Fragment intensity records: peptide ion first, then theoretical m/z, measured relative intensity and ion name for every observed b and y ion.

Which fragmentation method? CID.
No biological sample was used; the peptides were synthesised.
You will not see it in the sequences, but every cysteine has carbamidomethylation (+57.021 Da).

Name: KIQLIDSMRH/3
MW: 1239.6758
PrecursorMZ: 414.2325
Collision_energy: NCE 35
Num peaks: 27
156.08 17 y1
222.11 3 y3 2+
242.17 13 b4 2+
242.19 13 b2
265.63 100 y4 2+
298.71 5 b5 2+
312.18 14 y2
323.14 39 y5 2+
356.22 2 b6 2+
370.24 11 b3
379.68 12 y6 2+
399.74 3 b7 2+
436.23 9 y7 2+
443.22 16 y3
465.26 3 b8 2+
483.33 71 b4
500.26 27 y8 2+
530.25 37 y4
543.31 35 b9 2+
556.80 49 y9 2+
596.41 13 b5
645.28 81 y5
711.44 29 b6
758.36 7 y6
798.47 2 b7
871.45 5 y7
929.51 1 b8

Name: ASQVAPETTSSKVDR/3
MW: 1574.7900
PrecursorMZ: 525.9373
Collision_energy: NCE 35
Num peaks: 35
159.08 1 b2
175.12 1 y1
195.11 1 y3 2+
259.16 1 y4 2+
287.14 11 b3
290.15 1 y2
302.67 1 y5 2+
346.19 1 y6 2+
386.20 18 b4
389.21 1 y3
396.71 1 y7 2+
447.24 3 y8 2+
457.24 18 b5
511.76 2 y9 2+
517.31 4 y4
554.29 1 b6
560.29 60 y10 2+
594.30 1 b12 2+
595.80 100 y11 2+
604.34 1 y5
645.34 83 y12 2+
683.34 1 b7
691.37 1 y6
701.35 7 b14 2+
709.37 37 y13 2+
752.88 2 y14 2+
784.38 1 b8
792.42 1 y7
885.43 1 b9
893.47 1 y8
972.46 1 b10
1022.51 1 y9
1059.50 1 b11
1119.56 1 y10
1190.60 1 y11

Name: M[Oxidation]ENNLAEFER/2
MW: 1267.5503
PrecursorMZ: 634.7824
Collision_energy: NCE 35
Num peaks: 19
277.09 12 b2
304.16 16 y2
326.16 2 y5 2+
391.13 26 b3
451.23 61 y3
496.74 5 y8 2+
505.17 24 b4
561.26 10 y9 2+
580.27 68 y4
618.26 99 b5
651.31 100 y5
689.29 17 b6
764.39 26 y6
818.33 16 b7
878.44 51 y7
965.40 7 b8
992.48 48 y8
1094.45 13 b9
1121.52 11 y9

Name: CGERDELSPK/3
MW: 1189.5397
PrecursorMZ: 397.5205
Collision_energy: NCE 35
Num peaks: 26
122.59 2 y2 2+
147.11 15 y1
166.10 2 y3 2+
218.06 6 b2
222.64 5 y4 2+
244.17 38 y2
252.11 8 b4 2+
287.17 3 y5 2+
309.62 21 b5 2+
331.20 76 y3
347.10 10 b3
374.14 25 b6 2+
422.73 19 y7 2+
444.28 48 y4
474.20 19 b8 2+
487.25 75 y8 2+
503.20 4 b4
515.76 100 y9 2+
522.72 17 b9 2+
573.32 12 y5
618.23 3 b5
688.35 5 y6
747.27 7 b6
844.45 1 y7
860.36 2 b7
947.39 7 b8

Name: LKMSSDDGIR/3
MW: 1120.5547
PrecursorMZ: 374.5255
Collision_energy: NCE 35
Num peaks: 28
173.12 7 y3 2+
175.12 67 y1
187.12 6 b3 2+
230.63 26 y4 2+
230.63 26 b4 2+
242.19 32 b2
274.15 7 b5 2+
288.14 36 y5 2+
288.20 36 y2
331.66 100 y6 2+
331.66 100 b6 2+
345.22 73 y3
373.23 1 b3
389.18 36 b7 2+
417.69 5 b8 2+
440.70 81 y8 2+
460.25 79 y4
460.26 79 b4
474.23 15 b9 2+
504.74 92 y9 2+
547.29 10 b5
575.28 18 y5
662.31 17 y6
662.32 17 b6
749.34 6 y7
777.34 1 b7
834.37 1 b8
880.38 1 y8

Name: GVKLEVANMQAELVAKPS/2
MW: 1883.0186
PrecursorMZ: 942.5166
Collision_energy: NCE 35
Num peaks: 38
285.19 1 b3
331.20 13 y3
398.28 8 b4
402.23 19 y4
501.30 23 y5
527.32 15 b5
537.29 1 y10 2+
571.31 3 b11 2+
594.31 4 y11 2+
614.39 14 y6
626.39 28 b6
635.83 2 b12 2+
679.36 6 y13 2+
692.37 7 b13 2+
697.42 33 b7
741.90 12 b14 2+
743.43 14 y7
777.42 33 b15 2+
800.42 2 y15 2+
811.47 16 b8
814.47 18 y8
841.47 64 b16 2+
864.47 26 y16 2+
914.01 39 y17 2+
1070.57 18 b10
1073.57 17 y10
1141.60 17 b11
1187.61 40 y11
1258.65 58 y12
1270.65 27 b12
1357.71 31 y13
1383.73 43 b13
1482.80 100 b14
1486.76 24 y14
1553.84 83 b15
1599.84 16 y15
1681.93 16 b16
1727.94 1 y16

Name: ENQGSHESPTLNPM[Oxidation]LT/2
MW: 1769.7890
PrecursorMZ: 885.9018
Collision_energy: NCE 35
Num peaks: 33
372.15 1 b3
380.18 3 y3
435.17 1 b8 2+
477.24 65 y4
516.20 1 b5
591.28 47 y5
628.30 1 y11 2+
647.79 1 b12 2+
653.26 1 b6
671.82 1 y12 2+
696.31 2 b13 2+
700.33 1 y13 2+
704.36 5 y6
764.36 4 y14 2+
769.83 27 b14 2+
782.31 6 b7
805.41 2 y7
821.38 1 y15 2+
826.37 100 b15 2+
869.34 19 b8
902.47 18 y8
966.39 1 b9
989.50 4 y9
1067.44 6 b10
1118.54 1 y10
1180.52 78 b11
1255.60 2 y11
1294.57 92 b12
1342.63 1 y12
1391.62 1 b13
1399.65 3 y13
1527.71 1 y14
1538.65 1 b14